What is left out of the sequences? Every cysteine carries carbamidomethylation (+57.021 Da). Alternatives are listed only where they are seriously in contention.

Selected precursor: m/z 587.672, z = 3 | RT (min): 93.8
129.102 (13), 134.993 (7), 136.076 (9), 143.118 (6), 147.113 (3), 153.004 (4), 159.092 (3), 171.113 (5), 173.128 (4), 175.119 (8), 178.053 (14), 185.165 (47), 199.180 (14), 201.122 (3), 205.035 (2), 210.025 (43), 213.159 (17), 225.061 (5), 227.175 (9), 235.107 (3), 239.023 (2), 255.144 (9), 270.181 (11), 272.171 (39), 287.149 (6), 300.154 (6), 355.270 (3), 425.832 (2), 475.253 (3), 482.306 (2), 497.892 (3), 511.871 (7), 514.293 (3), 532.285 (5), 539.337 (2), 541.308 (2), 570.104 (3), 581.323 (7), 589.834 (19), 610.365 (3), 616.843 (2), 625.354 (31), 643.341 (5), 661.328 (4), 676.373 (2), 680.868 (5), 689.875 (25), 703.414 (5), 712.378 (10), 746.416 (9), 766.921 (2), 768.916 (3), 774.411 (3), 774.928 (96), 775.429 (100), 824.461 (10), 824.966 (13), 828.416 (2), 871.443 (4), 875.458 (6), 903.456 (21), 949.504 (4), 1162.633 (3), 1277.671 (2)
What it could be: {"LVGLEAPSVREQPLPR": "99%"}
Elemental formula: C78H133N23O23 | Explained intensity: 66% | Backbone bonds with an ion: 11 of 15 | From protein: Retinol dehydrogenase 13 (RDH13, Q8NBN7) | Location: 316-331 | Taxon: Homo sapiens
Fragment annotation: int(GL-CO) 143.12, int(GL) 171.11, y1 175.12, a2 185.17, b2 213.16, y2-NH3 255.14, b3 270.18, y2 272.17, int(GLE) 300.15, y4 482.31, y9++ 541.31, y10-NH3++ 581.32, y10++ 589.83, y5 610.37, y11-NH3++ 616.84, y11++ 625.35, y12-H2O++ 680.87, y12++ 689.88, y13++ 746.42, y14++ 774.93, y14++ M+1 775.43, y15++ 824.46, y15++ M+1 824.97

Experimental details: Species in the dataset: Homo sapiens and Mus musculus. Digested with trypsin. Instrument for these spectra: Q Exactive.